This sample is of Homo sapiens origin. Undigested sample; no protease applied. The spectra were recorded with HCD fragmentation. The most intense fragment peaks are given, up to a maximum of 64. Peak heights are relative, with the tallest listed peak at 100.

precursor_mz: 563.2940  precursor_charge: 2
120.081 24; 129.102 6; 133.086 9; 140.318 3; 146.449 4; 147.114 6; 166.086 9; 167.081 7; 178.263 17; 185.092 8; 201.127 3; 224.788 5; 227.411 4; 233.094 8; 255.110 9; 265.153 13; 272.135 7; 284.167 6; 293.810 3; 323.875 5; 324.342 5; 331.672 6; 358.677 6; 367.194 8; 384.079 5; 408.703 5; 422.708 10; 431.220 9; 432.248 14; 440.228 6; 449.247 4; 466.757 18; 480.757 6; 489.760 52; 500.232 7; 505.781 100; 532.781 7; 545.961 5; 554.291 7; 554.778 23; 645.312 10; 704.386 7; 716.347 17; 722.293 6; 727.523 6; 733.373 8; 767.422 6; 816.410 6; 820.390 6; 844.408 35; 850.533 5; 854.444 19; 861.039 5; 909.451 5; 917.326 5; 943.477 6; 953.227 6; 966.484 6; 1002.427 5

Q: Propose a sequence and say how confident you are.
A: DRSFRAQVF (prob. 99%)

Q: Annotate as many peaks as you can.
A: y1 = 166.09, y2 = 265.15, y6 = 767.42, y7 = 854.44, y8++ = 505.78, b2 = 272.14, b5++ = 331.67, b6 = 733.37, b6++ = 367.19, b7++ = 431.22, b8++ = 480.76, b2-NH3 = 255.11, b5-NH3 = 645.31, b6-NH3 = 716.35, b6-NH3++ = 358.68, b7-NH3 = 844.41, b7-NH3++ = 422.71, b8-NH3 = 943.48, prec-H2O++ = 554.29, prec-NH3++ = 554.78, immonium F = 120.08

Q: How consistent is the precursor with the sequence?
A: The error is +0.7 ppm relative to the theoretical m/z of 563.2936.

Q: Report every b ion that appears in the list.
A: b2, b5, b6, b7 and b8.

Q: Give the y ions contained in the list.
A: y1, y2, y6, y7 and y8.

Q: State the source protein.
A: E3 ubiquitin-protein ligase UHRF1 (UHRF1, Q96T88), residues 749 to 757.